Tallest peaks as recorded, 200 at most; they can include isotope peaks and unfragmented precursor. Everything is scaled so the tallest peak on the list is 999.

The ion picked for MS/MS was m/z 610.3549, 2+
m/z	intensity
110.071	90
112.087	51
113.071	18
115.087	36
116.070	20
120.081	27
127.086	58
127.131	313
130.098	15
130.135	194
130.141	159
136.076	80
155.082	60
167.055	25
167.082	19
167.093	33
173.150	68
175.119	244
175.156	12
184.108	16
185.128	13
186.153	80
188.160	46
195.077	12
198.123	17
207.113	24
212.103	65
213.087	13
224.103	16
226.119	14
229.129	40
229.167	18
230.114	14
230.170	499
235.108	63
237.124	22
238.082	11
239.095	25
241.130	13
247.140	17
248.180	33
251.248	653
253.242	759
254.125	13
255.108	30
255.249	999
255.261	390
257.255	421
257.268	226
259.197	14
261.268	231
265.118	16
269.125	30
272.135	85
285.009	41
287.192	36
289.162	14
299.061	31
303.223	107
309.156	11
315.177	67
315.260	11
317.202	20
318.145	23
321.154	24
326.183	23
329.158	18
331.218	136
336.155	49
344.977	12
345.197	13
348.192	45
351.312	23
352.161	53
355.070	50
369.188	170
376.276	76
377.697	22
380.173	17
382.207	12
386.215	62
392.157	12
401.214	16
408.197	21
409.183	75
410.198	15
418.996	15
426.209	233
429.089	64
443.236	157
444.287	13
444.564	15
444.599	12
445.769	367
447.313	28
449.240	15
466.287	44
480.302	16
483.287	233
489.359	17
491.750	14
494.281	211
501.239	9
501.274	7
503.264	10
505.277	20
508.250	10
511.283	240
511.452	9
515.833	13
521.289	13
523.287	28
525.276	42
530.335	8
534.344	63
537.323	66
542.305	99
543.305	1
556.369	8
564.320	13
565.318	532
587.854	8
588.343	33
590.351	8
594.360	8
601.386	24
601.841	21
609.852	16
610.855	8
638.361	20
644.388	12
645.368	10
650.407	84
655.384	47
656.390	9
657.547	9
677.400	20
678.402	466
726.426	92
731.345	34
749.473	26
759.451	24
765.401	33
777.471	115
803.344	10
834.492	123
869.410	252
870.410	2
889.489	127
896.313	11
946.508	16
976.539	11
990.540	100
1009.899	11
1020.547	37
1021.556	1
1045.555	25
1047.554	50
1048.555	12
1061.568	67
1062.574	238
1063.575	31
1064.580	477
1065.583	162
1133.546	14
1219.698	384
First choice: (+229.16)-TYALVGPNR (almost certain, 99%)
Molecular formula: C52[13C]4H91N14[15N]O15
Calculated mass: 1218.6924 Da
Cleavages seen: 8 of 8
Neutral mass: 1218.695 Da
Labelled peaks: 175.119 y1, 289.162 y2, 386.215 y3, 443.236 y4, 542.305 y5, 655.384 y6, 726.426 y7, 889.489 y8, 331.218 b1, 494.281 b2, 565.318 b3, 678.402 b4, 777.471 b5, 834.492 b6, 272.135 y2-NH3, 369.188 y3-NH3, 426.209 y4-NH3, 525.276 y5-NH3, 638.361 y6-NH3, 303.223 a1, 466.287 a2, 537.323 a3, 650.407 a4, 749.473 a5, 601.841 precursor-NH3^2, 1219.698 precursor, 269.125 GPN internal, 348.192 YAL internal, 112.087 immonium R-NH3, 136.076 immonium Y, 230.170 whole tag, 127.131 tag reporter, 130.135 tag reporter, 130.141 tag reporter, 543.305 y5+i, 656.390 y6+i

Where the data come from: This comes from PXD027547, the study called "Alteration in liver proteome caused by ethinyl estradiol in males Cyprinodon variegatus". Species sampled: Cyprinodon variegatus. For digestion, trypsin was used. The peptides were measured on LTQ Orbitrap Elite.